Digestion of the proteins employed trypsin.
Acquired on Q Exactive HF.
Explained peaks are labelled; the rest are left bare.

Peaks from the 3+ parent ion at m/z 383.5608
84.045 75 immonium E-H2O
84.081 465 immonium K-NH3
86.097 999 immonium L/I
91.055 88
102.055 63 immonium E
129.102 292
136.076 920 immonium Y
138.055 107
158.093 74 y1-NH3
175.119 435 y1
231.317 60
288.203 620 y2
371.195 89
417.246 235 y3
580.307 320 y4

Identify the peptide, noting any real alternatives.
LKDVLYEIR
Confidence: 0.98

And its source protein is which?
alanine transaminase (DC432_00690, A0A2T7WYV5, Microbacterium testaceum), residues 13 to 21; the same sequence is also encoded elsewhere (other genes: 3).

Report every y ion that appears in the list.
y1, y2, y3 and y4.